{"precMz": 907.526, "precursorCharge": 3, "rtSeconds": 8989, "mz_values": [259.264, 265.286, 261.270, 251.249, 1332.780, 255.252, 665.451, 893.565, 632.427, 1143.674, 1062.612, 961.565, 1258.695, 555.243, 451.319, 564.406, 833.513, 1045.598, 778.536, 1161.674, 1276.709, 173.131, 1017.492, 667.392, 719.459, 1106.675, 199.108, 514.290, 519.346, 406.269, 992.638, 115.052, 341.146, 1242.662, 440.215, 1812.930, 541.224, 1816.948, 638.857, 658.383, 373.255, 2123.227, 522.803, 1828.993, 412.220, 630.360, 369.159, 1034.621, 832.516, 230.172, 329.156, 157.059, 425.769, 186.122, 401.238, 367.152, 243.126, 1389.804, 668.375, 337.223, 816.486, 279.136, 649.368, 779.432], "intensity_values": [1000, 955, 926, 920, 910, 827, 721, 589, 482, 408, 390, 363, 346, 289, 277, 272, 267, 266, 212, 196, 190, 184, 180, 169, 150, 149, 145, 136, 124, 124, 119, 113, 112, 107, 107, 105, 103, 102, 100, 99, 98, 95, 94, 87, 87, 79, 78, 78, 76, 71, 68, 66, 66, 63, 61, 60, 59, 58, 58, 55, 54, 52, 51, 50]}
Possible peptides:
1) (tmtpro)-TILSNQTVNIPENVDITLK(tmtpro) (confidence 99%)
Modified residues: a TMTpro tag on the N-terminus and a TMTpro tag on K19; Molecular formula: C108[13C]14H208N26[15N]4O38; Calculated monoisotopic mass: 2719.5617 Da; Share of listed intensity explained: 48%; Cleavages seen: 16 of 18; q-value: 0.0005; Measured neutral mass: 2719.556 Da; Residues the ladder does not order: N9-I10, P11-E12
Ion assignments:
451.319  y1+
564.406  y2+
665.451  y3+
778.536  y4+
893.565  y5+
992.638  y6+
1106.675  y7+
1332.780  y9+
406.269  b1+
519.346  b2+
632.427  b3+
719.459  b4+
833.513  b5+
961.565  b6+
1062.612  b7+
1161.674  b8+
658.383  y9-NH3++
816.486  b5-NH3+
1045.598  b7-NH3+
1143.674  b8-H2O+
1258.695  b9-NH3+
1034.621  a7+
341.146  int PEN
440.215  int PENV
555.243  int PENVD

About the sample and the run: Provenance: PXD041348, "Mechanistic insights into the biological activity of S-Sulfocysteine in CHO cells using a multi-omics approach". Origin (species): Cricetulus griseus. Sample details: run type: fraction series; strain: CHO-K1 GS; material: cells; extract: tryptic peptides, high pH reversed-phase fraction; fraction: fraction 2. Digestion of the proteins employed trypsin. MS instrument: timsTOF Pro.